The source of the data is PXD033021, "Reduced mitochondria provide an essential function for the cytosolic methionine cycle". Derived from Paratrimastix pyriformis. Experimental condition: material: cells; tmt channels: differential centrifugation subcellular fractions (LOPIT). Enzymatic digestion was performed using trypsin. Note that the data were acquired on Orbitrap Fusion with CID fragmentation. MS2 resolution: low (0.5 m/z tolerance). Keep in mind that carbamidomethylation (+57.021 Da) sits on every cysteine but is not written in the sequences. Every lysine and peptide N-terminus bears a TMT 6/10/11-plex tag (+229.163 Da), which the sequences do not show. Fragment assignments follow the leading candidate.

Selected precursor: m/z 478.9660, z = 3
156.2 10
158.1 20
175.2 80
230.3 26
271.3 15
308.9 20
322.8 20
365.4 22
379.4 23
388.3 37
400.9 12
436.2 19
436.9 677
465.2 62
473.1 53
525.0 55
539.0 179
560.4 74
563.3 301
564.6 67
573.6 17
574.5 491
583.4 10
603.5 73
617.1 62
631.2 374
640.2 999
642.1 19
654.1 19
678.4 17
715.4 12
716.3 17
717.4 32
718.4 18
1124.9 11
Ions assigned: 175.2 y1, 563.3 y5, 678.4 y6, 322.8 b2^2+, 379.4 b3^2+, 436.9 b4^2+, 465.2 b5^2+, 539.0 b6^2+, 574.5 b7^2+, 631.2 b8^2+, 158.1 y1-NH3, 473.1 precursor-H2O^3+
Leading candidate: GKLDGFALR
Estimated confidence: 99%
PTMs: only the fixed ones
Molecular formula: C60[13C]8H113N15[15N]2O16
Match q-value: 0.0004
Species: Paratrimastix pyriformis
Measured neutral mass: 1433.876 Da